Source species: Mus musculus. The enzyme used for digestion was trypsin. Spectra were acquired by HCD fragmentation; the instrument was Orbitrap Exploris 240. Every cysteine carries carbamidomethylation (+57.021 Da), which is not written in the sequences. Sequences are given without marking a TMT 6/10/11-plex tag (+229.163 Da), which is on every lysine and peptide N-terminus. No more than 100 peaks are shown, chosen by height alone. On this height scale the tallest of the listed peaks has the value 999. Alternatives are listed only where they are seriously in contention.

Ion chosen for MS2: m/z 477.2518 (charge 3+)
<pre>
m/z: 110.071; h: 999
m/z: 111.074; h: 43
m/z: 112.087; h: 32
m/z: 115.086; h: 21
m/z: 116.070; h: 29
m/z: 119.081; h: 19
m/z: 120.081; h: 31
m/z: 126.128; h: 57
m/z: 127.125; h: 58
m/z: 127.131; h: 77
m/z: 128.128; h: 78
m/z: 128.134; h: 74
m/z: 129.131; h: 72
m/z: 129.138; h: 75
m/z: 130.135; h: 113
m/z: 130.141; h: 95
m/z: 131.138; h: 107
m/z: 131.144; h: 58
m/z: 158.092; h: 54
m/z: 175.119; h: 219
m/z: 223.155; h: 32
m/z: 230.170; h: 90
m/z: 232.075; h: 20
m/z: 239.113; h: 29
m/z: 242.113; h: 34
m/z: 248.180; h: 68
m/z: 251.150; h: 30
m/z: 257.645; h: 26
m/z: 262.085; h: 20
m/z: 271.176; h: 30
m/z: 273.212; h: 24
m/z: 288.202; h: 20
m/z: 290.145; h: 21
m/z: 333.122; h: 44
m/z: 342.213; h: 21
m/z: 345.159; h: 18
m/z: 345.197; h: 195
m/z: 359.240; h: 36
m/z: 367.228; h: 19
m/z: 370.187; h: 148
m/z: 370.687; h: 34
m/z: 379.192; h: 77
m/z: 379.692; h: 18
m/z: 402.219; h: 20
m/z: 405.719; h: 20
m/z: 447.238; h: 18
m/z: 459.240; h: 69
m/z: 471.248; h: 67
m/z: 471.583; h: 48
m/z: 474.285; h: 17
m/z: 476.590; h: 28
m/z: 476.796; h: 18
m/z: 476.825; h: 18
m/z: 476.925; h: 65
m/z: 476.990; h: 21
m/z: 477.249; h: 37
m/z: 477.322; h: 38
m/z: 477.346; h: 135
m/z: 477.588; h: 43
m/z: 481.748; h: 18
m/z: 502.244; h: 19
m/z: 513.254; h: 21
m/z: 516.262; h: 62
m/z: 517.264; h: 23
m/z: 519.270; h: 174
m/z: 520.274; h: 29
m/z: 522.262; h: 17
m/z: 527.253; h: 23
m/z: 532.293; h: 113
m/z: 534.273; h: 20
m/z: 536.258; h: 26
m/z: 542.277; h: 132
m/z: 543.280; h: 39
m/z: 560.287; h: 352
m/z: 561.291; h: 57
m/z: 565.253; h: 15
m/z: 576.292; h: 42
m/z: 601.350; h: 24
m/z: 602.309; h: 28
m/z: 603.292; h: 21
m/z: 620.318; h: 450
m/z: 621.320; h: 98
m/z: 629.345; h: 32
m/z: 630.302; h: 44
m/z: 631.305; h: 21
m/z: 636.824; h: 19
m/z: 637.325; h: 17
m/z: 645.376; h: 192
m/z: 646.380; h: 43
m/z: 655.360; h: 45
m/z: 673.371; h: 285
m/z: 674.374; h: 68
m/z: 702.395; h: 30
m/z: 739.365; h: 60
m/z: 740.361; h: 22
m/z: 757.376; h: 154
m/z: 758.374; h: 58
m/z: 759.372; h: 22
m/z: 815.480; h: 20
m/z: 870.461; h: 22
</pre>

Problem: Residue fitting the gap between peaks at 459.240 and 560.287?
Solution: The interval measures 101.047 and matches threonine (T), residue mass 101.048.

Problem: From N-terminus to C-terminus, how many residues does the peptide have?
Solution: Number of residues: 11.

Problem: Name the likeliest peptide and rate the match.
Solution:
#1 N[+0.9840]GGTLHTCALR (confidence 0.99)

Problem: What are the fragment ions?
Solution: 175.119 y_1, 288.202 y_2, 359.240 y_3, 519.270 y_4, 620.318 y_5, 757.376 y_6, 379.192 y_6²⁺, 870.461 y_7, 345.197 b_1, 402.219 b_2, 459.240 b_3, 560.287 b_4, 673.371 b_5, 405.719 b_6²⁺, 536.258 b_8²⁺, 158.092 y_1-NH3, 271.176 y_2-NH3, 342.213 y_3-NH3, 502.244 y_4-NH3, 602.309 y_5-H2O, 603.292 y_5-NH3, 739.365 y_6-H2O, 370.187 y_6-H2O²⁺, 534.273 y_10-H2O²⁺, 542.277 b_4-H2O, 655.360 b_5-H2O, 447.238 b_7-H2O²⁺, 527.253 b_8-H2O²⁺, 532.293 a_4, 645.376 a_5, 471.248 precursor-H2O³⁺, 477.249 precursor³⁺, 223.155 int. LH-CO, 232.075 int. CA, 239.113 int. HT, 251.150 int. LH, 262.085 int. TC, 333.122 int. TCA, 345.159 int. CAL, 110.071 immonium H, 112.087 immonium R-NH3, 230.170 intact tag, 126.128 reporter ion, 127.125 reporter ion, 127.131 reporter ion, 128.128 reporter ion, 128.134 reporter ion, 129.131 reporter ion, 129.138 reporter ion, 130.135 reporter ion, 130.141 reporter ion, 131.138 reporter ion, 131.144 reporter ion, 111.074 immonium H isotope, 370.687 y_6-H2O²⁺ isotope, 379.692 y_6²⁺ isotope, 471.583 precursor-H2O³⁺ isotope, 520.274 y_4 isotope, 543.280 b_4-H2O isotope, 561.291 b_4 isotope, 621.320 y_5 isotope, 646.380 a_5 isotope, 674.374 b_5 isotope, 758.374 y_6 isotope, 759.372 y_6 2nd isotope

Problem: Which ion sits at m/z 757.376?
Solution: m/z 757.376 = y_6; the last 6 residues (HTCALR), charge 1+.

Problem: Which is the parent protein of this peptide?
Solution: NADPH-dependent 3-keto-steroid reductase Hsd3b4 (Hsd3b4, Q61767), residues 176 to 186; the same sequence is also encoded elsewhere (other genes: 2).